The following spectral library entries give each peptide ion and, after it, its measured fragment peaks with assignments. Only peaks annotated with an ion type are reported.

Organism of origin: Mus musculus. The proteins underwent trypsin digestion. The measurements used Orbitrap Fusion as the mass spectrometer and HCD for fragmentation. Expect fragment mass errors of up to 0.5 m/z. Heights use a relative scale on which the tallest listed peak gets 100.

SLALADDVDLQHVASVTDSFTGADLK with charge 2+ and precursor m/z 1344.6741
272.21 | 100 <b3>
1311.77 | 78 <y13>
838.58 | 75 <y8 or y16²⁺>
1054.53 | 71 <y10>
1377.75 | 70 <b13>
1240.79 | 68 <y12>
129.14 | 67 <y1-H2O>
1312.79 | 63 <y13 M+1>
604.38 | 61 <y6>
1059.83 | 58 <y20²⁺>
1152.61 | 54 <y22²⁺>
242.14 | 52 <y2-H2O>
1055.60 | 49 <y10 M+1>
900.49 | 49 <b9>
201.17 | 44 <b2>
260.12 | 43 <y2>
147.10 | 41 <y1>
503.28 | 39 <y5>
385.25 | 31 <b4>
Estimated probability: 0.99

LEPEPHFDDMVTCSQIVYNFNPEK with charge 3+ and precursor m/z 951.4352
1010.55 | 100 <y8>
911.47 | 76 <y7>
1011.52 | 60 <y8 M+1>
373.23 | 50 <y3>
748.52 | 49 <y6>
912.57 | 44 <y7 M+1>
1123.59 | 39 <y9>
215.17 | 33 <a2>
1124.62 | 33 <y9 M+1>
1310.66 | 30 <b11>
865.71 | 30 <b15²⁺>
129.07 | 29 <y1-H2O>
243.12 | 29 <b2>
856.54 | 27 <b15-H2O²⁺>
487.24 | 24 <y4>
801.46 | 22 <b14²⁺>
792.56 | 21 <b14-H2O²⁺>
136.04 | 20 <imm(Y)>
1311.61 | 18 <b11 M+1>
1211.59 | 18 <b10>
147.14 | 15 <y1>
374.27 | 14 <y3 M+1>
634.36 | 14 <y5>
1305.81 | 13 <y22²⁺>
Estimated probability: 0.99

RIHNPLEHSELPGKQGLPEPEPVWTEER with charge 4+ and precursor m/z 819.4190
916.47 | 100 <y7>
1142.59 | 100 <y9>
954.28 | 91 <b17²⁺>
1368.70 | 73 <y11>
607.52 | 69 <b10²⁺>
572.02 | 67 <y9²⁺>
1143.58 | 65 <y9 M+1>
1369.68 | 60 <y11 M+1>
860.55 | 60 <b7>
1067.34 | 58 <b19²⁺>
815.30 | 58 <prec-H2O⁴⁺>
663.80 | 56 <b11²⁺>
685.11 | 55 <y11²⁺>
917.50 | 53 <y7 M+1>
458.89 | 51 <y7²⁺>
975.27 | 43 <y17²⁺>
636.58 | 43 <y10²⁺ or b17³⁺>
720.35 | 38 <y5>
787.37 | 37 <b21³⁺>
543.02 | 36 <b9²⁺>
499.50 | 35 <b8²⁺>
1180.40 | 30 <b21²⁺>
1326.74 | 29 <b11>
599.03 | 28 <b16³⁺ or y15³⁺>
521.37 | 28 <b4>
805.31 | 25 <b14²⁺>
861.56 | 24 <b7 M+1>
721.39 | 22 <y5 M+1>
1139.88 | 22 <y20²⁺>
534.32 | 21 <y4>
430.88 | 21 <b7²⁺>
1327.69 | 20 <b11 M+1>
1031.69 | 14 <y18²⁺>
261.29 | 14 <b4²⁺>
309.89 | 14 <b5²⁺>
304.21 | 13 <y2>
1272.76 | 13 <y22²⁺>
1271.52 | 12 <y10>
1213.64 | 11 <b10>
1096.55 | 11 <y19²⁺>
1045.51 | 11 <y8>
175.14 | 10 <y1>
Estimated probability: 0.99

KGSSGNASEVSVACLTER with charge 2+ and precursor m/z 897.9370
889.23 | 100 <prec-H2O²⁺>
1193.63 | 50 <y11>
878.47 | 40 <y8>
977.56 | 29 <y9>
175.19 | 24 <y1>
1106.60 | 23 <y10>
1264.66 | 22 <y12>
1194.59 | 22 <y11 M+1>
692.39 | 19 <y6>
917.43 | 19 <b10>
602.34 | 13 <b7>
1265.65 | 13 <y12 M+1>
1107.61 | 12 <y10 M+1>
574.30 | 11 <a7>
531.27 | 10 <b6>
1435.74 | 10 <y14>
514.21 | 10 <b6-NH3>
791.43 | 9 <y7>
978.54 | 9 <y9 M+1>
585.25 | 8 <b7-NH3>
273.10 | 8 <b3>
405.30 | 7 <y3>
1004.42 | 7 <b11>
689.27 | 7 <b8>
399.22 | 7 <b5-H2O>
342.25 | 6 <b4-H2O>
1103.59 | 6 <b12>
417.33 | 6 <b5>
1378.71 | 6 <y13>
186.21 | 6 <b2>
693.32 | 5 <y6 M+1>
1277.55 | 4 <b14>
Estimated probability: 0.99